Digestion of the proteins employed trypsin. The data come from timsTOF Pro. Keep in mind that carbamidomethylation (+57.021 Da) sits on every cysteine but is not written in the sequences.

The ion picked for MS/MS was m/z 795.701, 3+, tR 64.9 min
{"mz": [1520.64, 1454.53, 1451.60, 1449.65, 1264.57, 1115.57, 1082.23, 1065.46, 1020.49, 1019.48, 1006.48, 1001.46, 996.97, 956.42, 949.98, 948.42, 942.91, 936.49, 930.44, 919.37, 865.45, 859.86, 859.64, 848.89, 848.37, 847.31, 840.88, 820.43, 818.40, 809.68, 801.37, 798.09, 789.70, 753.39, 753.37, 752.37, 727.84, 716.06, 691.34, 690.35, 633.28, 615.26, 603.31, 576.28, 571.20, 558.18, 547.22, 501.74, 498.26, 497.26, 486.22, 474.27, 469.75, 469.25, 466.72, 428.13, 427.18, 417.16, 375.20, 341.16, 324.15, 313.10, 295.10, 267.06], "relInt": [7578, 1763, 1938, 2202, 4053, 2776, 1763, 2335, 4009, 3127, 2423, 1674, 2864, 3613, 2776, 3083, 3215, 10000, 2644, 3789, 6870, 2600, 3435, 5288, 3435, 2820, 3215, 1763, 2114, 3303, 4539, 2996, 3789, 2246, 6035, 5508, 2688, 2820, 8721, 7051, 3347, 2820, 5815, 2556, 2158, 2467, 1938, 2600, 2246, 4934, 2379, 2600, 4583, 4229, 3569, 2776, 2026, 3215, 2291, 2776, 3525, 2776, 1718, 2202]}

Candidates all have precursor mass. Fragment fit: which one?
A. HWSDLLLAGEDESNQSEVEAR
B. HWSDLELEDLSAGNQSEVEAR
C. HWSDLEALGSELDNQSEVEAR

A
Ion types: b and y; matched: 16 for A, 10 for B and 10 for C.

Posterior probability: 99%
Peak annotations: b8 at 936.49, y14 at 1520.64, y6 at 690.35, b7 at 865.45, y5 at 603.31, b6 at 752.37, b9^2 at 497.26, y7-NH3 at 801.37, precursor-H2O^3 at 789.70, b17^2 at 956.42, y8^2 at 466.72, b2 at 324.15, b15^2 at 848.37, y9 at 1019.48, y17^2 at 930.44, y4 at 474.27, y3 at 375.20, y7 at 818.40, y9-H2O at 1001.46